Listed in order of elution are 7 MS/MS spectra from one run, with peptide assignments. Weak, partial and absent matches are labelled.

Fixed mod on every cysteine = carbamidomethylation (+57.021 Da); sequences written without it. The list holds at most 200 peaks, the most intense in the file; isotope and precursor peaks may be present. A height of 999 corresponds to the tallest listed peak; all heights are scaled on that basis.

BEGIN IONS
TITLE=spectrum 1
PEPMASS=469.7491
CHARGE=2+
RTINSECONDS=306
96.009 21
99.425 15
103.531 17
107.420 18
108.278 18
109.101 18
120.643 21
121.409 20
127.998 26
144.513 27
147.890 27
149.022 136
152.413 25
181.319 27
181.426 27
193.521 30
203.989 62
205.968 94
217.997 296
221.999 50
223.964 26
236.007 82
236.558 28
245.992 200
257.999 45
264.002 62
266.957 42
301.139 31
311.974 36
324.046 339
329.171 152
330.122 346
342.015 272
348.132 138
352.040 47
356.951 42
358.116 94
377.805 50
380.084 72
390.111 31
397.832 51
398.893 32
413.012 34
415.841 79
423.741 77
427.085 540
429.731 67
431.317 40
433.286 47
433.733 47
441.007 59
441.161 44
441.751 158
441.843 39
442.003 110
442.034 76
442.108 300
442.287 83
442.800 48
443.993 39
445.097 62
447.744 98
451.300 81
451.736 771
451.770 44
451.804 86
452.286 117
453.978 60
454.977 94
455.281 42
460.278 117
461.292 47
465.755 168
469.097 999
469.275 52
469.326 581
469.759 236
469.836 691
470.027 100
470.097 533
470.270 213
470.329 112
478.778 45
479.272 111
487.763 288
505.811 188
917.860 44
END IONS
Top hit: not identified
Measured neutral mass: 937.484 Da

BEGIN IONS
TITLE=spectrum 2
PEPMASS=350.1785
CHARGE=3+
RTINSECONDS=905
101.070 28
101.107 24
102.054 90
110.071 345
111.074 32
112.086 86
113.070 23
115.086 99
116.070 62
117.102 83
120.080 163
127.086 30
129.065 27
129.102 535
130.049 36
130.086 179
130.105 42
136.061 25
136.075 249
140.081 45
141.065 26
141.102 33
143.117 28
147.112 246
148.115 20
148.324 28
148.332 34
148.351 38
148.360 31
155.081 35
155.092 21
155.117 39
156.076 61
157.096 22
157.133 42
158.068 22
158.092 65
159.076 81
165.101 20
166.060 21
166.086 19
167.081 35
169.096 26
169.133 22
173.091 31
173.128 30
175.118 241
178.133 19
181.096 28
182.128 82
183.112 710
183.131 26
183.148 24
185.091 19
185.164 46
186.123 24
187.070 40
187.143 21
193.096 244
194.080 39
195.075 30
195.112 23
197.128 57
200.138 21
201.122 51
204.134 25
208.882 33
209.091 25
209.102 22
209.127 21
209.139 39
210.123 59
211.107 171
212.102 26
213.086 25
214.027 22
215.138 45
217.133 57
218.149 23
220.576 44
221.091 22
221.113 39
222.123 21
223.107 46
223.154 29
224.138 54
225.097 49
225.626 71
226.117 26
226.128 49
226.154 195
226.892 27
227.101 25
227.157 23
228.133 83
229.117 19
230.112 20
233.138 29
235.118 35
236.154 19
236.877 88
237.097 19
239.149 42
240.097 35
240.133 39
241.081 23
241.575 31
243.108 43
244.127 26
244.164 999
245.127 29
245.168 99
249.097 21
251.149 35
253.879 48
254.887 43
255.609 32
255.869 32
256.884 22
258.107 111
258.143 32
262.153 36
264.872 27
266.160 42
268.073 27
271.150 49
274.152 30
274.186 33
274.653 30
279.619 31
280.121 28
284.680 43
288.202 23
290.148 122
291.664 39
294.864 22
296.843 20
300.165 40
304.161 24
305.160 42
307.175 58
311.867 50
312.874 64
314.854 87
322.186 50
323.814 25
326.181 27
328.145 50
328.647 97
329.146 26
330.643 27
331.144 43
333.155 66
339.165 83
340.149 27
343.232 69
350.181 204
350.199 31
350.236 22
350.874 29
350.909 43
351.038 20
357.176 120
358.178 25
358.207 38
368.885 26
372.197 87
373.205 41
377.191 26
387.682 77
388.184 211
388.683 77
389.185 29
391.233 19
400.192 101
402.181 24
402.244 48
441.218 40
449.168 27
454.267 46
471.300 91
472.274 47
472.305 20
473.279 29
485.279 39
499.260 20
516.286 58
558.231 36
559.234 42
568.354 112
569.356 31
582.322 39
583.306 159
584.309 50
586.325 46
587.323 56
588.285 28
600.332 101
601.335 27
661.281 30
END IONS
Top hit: unknown
Measured neutral mass: 1047.514 Da

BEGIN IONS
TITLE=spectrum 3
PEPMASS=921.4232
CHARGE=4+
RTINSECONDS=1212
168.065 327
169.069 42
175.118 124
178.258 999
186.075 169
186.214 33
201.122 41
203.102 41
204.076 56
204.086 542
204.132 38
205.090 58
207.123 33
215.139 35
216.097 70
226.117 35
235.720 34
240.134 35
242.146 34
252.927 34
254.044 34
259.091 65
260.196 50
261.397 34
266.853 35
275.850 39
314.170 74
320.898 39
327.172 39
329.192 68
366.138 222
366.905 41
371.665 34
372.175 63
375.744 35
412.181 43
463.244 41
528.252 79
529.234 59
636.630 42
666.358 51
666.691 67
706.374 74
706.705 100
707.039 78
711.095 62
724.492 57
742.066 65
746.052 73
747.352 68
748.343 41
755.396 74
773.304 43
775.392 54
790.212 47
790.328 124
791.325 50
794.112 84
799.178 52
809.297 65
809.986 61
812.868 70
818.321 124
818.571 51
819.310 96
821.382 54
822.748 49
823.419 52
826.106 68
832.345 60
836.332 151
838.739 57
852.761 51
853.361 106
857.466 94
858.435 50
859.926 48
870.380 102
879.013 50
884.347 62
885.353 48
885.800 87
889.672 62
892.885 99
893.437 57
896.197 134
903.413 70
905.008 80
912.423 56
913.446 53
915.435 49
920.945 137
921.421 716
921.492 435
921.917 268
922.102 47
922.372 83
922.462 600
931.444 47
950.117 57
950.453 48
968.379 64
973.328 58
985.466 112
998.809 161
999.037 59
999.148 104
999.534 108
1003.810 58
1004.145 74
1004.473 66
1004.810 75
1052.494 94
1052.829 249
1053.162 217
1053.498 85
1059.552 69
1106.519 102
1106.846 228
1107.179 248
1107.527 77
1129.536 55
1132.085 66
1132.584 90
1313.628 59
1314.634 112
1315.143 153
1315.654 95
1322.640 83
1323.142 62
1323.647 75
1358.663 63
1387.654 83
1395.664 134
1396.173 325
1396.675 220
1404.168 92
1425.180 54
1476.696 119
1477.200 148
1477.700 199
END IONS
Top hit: unassigned
Measured neutral mass: 3681.664 Da

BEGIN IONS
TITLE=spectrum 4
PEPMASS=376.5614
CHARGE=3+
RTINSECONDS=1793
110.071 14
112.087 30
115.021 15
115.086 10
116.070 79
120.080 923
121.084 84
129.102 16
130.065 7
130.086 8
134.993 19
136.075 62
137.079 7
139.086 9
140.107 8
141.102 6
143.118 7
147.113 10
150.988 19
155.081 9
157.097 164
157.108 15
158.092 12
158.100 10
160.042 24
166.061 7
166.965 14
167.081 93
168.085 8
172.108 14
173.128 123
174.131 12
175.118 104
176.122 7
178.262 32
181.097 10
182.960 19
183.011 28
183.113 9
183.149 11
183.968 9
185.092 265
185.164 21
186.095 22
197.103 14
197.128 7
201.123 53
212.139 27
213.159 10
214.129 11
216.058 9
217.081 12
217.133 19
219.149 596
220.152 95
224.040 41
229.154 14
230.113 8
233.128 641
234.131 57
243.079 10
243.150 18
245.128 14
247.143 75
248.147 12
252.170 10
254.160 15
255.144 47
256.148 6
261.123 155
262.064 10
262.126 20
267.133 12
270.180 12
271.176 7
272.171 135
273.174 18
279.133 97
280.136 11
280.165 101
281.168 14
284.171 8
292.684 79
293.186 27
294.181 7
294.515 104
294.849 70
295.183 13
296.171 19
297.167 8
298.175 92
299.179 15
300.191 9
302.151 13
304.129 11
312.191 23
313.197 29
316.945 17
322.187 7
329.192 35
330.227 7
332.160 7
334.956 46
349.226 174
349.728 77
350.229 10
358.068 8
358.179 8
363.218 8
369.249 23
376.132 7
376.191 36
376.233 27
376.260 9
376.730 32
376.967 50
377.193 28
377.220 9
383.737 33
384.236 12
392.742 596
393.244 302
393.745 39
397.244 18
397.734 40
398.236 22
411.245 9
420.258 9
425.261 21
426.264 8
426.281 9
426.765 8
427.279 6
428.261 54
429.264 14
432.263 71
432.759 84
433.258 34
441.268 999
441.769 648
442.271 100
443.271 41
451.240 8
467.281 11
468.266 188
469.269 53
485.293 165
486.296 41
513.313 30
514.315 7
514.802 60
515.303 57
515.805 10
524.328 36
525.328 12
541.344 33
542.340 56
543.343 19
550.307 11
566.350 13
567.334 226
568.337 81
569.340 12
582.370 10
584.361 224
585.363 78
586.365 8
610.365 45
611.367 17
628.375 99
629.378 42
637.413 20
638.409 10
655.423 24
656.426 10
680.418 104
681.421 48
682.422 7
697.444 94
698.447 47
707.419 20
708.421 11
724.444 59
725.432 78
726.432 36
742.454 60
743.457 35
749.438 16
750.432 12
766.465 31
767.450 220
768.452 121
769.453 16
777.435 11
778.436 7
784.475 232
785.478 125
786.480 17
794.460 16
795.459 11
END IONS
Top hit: not identified
Measured neutral mass: 1126.662 Da

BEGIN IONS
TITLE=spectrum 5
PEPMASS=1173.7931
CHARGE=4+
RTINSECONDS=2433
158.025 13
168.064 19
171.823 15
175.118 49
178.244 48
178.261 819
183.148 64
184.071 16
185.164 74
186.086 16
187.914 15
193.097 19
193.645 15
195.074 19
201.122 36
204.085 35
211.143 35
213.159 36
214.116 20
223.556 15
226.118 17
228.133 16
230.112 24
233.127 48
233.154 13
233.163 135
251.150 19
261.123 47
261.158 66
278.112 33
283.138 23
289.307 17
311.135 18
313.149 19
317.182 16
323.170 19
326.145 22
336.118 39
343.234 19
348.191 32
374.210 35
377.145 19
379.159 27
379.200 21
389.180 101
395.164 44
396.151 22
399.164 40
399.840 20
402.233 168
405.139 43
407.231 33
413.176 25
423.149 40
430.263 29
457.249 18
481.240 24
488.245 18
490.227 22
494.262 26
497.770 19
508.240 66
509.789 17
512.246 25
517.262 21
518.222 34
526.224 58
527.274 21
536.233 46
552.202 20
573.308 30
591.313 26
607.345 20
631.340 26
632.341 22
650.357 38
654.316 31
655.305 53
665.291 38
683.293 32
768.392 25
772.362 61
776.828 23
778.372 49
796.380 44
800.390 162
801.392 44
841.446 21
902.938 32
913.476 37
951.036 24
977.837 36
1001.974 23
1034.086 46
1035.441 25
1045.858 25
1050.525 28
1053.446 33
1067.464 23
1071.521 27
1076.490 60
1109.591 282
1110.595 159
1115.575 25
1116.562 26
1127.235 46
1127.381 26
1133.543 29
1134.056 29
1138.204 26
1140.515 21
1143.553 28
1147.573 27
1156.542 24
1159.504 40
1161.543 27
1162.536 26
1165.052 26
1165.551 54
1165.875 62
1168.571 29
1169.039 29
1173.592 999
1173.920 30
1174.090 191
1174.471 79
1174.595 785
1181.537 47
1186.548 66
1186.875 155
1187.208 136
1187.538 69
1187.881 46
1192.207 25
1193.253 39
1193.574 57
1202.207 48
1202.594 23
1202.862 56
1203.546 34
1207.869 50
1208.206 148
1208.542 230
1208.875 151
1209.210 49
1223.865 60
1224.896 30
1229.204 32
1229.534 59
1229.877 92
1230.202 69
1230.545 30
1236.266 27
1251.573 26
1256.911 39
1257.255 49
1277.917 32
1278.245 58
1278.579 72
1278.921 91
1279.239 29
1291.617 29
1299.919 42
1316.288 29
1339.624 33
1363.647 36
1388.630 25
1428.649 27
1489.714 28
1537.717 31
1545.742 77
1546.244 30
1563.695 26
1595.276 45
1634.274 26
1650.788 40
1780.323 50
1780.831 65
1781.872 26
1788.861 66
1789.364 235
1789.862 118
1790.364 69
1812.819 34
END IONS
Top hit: no reliable match
Measured neutral mass: 4691.143 Da

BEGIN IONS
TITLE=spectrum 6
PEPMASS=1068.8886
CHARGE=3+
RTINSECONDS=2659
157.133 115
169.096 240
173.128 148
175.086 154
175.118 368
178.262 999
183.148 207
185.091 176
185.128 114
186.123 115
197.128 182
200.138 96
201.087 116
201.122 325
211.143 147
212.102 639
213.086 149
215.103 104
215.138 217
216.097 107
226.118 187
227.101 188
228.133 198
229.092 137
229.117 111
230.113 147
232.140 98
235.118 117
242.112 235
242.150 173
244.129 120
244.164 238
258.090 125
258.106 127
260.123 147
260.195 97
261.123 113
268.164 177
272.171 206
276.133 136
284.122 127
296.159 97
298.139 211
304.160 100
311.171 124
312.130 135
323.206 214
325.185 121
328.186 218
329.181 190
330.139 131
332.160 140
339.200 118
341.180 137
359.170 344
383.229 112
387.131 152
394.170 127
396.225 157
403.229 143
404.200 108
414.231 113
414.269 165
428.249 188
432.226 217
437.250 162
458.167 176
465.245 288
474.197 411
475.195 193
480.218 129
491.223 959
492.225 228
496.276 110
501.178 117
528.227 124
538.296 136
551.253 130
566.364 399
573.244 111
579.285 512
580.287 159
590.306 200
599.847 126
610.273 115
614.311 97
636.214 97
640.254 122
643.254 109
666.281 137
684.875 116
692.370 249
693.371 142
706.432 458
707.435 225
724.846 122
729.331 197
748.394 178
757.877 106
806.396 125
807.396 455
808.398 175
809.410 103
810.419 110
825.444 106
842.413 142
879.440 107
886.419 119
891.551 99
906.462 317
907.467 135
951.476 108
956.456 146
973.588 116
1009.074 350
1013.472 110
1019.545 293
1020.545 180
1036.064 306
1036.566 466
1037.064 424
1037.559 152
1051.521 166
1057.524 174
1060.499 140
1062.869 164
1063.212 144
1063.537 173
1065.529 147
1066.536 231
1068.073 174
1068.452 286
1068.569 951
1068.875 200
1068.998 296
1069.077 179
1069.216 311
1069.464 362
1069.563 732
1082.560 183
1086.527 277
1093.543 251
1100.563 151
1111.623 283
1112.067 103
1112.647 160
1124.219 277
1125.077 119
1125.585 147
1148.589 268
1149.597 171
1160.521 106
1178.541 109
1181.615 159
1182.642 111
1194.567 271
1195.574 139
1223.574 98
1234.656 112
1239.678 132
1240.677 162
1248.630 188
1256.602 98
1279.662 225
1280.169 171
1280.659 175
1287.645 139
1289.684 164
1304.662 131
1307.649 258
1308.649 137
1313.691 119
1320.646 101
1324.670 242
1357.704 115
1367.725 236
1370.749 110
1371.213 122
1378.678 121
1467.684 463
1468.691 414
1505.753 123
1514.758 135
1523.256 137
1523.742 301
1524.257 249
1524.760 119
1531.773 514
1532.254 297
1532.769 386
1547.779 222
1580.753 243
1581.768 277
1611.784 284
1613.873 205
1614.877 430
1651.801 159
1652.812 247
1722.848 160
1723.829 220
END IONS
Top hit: no reliable match
Measured neutral mass: 3203.644 Da

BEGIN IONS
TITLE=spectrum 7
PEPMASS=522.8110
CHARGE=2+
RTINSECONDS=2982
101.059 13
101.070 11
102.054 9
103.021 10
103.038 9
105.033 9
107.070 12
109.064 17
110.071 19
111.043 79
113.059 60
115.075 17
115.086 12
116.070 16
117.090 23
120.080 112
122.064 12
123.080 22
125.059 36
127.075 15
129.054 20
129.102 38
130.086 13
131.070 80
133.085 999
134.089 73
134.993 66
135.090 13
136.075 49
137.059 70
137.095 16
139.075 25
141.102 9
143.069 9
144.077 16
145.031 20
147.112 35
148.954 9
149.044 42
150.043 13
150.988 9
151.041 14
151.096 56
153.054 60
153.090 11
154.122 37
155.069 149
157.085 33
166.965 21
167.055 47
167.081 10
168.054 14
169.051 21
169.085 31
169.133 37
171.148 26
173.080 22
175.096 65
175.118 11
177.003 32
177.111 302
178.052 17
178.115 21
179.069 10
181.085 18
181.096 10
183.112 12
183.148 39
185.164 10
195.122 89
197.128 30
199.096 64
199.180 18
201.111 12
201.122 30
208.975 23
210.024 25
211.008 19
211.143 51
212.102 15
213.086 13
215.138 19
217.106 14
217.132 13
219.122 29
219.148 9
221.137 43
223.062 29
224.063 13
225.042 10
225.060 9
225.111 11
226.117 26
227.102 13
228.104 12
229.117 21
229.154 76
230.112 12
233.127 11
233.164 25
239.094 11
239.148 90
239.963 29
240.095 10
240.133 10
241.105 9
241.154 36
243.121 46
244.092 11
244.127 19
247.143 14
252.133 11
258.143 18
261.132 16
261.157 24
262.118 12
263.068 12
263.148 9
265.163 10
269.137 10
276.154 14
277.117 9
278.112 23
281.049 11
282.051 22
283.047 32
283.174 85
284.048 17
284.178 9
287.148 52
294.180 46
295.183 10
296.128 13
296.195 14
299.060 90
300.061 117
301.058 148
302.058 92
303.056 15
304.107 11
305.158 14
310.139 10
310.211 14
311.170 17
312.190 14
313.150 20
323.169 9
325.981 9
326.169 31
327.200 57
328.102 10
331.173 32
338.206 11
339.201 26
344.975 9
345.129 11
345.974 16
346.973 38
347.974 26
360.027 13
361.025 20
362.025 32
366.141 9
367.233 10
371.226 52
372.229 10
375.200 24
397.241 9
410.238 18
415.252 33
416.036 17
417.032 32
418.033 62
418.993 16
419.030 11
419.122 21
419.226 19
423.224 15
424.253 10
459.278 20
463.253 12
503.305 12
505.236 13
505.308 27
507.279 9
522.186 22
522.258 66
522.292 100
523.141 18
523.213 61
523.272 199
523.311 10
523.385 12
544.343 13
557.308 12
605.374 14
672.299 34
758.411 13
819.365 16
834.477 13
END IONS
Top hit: no reliable match
Measured neutral mass: 1043.607 Da

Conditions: The sample was obtained from Homo sapiens. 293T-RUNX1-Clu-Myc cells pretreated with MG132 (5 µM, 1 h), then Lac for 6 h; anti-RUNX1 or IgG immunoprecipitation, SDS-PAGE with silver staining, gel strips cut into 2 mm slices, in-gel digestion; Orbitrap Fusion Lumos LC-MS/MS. Proteolysis: trypsin. Note that the data were acquired on Orbitrap Fusion Lumos with HCD fragmentation.